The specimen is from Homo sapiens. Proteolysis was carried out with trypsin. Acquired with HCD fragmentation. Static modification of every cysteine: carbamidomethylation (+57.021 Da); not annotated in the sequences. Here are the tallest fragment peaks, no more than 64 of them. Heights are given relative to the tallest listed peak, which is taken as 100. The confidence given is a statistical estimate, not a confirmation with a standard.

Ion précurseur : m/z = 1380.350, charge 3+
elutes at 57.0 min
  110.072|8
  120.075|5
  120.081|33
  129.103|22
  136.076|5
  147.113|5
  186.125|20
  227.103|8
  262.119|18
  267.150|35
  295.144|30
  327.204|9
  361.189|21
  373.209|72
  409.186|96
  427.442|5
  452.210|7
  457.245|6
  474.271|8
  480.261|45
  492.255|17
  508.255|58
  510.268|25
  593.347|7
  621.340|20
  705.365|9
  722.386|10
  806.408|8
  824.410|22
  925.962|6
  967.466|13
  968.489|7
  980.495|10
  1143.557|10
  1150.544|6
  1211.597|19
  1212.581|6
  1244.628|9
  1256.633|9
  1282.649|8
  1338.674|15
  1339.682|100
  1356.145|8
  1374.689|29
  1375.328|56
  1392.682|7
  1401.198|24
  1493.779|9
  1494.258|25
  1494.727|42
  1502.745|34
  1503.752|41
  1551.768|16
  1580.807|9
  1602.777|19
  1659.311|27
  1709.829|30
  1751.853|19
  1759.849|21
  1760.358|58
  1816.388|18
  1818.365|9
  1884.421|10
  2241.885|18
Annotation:
ion	m/z
y1 +K	147.113
y3 +PE	373.209
y4 +H	510.268
y6 +QW	824.410
y8 +GV	980.495
y9 +Y	1143.557
y11 +PV	1339.682
y12 +Y	1502.745
y15++ +GYK	925.962
y23++	1401.198
y30++	1759.849
y31++ +L	1816.388
b2 +FF	295.144
b3 +N	409.186
b4 +V	508.255
b5 +L	621.340
b6 +T	722.386
b12	1338.674
b14 +IE	1580.807
y1-H2O	129.103
y4-H2O	492.255
y23-NH3++	1392.682
b6-NH3	705.365
b7-NH3	806.408
a2	267.150
a4	480.261
a5	593.347
prec-NH3+++	1374.689
int GK	186.125
int PE	227.103
int FN	262.119
int NVL	327.204
int FNV	361.189
int FNVL	474.271
immonium H	110.072
immonium F	120.081
immonium Y	136.076
y12 isotope	1503.752
y30++ isotope	1760.358
Peptide: FFNVLTTNTDGKIEFISTMEGYKYPVYGVQWHPEK, strong
Intensity explained: 72% | Backbone bonds with an ion: 16 of 34 | Measured neutral mass: 4138.028 Da | Order not shown by the fragments: T7-K12, I13-E14, F15-E20, G21-K23, P25-V26, G28-V29, Q30-W31, P33-E34